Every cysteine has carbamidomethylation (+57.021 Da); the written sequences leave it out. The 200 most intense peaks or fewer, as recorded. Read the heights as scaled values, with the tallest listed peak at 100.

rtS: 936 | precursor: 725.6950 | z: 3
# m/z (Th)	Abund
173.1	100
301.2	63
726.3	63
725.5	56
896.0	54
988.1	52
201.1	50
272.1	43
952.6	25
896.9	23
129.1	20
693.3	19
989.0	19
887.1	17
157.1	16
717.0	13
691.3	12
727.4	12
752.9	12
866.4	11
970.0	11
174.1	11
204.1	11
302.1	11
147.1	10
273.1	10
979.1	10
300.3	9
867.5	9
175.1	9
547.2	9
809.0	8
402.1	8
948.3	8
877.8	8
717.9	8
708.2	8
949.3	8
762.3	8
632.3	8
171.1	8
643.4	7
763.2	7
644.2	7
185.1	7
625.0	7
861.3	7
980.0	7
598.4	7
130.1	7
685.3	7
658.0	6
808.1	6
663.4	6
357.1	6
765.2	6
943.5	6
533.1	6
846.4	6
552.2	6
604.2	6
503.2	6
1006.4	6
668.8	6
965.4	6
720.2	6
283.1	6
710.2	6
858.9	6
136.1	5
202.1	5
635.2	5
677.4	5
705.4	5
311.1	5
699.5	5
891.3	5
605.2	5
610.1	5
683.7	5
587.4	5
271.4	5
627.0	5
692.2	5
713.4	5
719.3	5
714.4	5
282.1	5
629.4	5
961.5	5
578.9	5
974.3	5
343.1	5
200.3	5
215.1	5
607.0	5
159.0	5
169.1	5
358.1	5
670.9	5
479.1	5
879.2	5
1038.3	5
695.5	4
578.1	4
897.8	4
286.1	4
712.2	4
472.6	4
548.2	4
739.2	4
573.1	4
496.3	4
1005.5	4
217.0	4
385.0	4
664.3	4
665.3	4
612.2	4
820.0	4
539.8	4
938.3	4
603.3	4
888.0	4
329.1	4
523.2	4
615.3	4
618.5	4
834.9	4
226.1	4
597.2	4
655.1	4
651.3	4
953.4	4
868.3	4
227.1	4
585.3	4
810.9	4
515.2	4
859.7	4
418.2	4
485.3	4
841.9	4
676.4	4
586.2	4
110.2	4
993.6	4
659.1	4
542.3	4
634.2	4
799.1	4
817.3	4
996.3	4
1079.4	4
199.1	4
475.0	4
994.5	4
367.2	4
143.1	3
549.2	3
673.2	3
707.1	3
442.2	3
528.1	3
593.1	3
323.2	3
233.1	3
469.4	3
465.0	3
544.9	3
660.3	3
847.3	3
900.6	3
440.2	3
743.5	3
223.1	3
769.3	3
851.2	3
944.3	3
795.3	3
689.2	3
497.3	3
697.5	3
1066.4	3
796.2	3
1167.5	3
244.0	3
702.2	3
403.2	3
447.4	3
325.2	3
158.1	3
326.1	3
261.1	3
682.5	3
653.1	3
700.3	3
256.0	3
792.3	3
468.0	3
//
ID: TVAIGTQGSGHSMSVASTTTPGK (confidence 0.99)
Share of listed intensity explained: 31%
Bonds covered: 11 of 22
Organism: Drosophila melanogaster
Measured neutral mass: 2174.063 Da
Order not shown by the fragments: T1-V2, G5-Q7, G8-M13, S14-A16, S17-T18
Fragment ions:
m/z 147.1: y1 +K
m/z 204.1: y2 +G
m/z 301.2: y3 +P
m/z 402.1: y4 +T
m/z 503.2: y5 +T
m/z 691.3: y7 +ST
m/z 948.3: y10 +SVA
m/z 752.9: y16^2+
m/z 896.0: y19^2+ +GTQ
m/z 952.6: y20^2+ +I
m/z 988.1: y21^2+ +A
m/z 201.1: b2 +TV
m/z 272.1: b3 +A
m/z 887.1: y19-18^2+
m/z 979.1: y21-18^2+
m/z 173.1: a2
m/z 692.2: y7 M+1

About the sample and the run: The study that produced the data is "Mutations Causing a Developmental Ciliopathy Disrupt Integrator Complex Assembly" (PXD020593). The study covers Drosophila melanogaster and Homo sapiens. The sample: strain: S2. Cleavage enzyme: trypsin. The data come from Orbitrap Fusion. The fragment scans are low resolution (about ±0.5 m/z).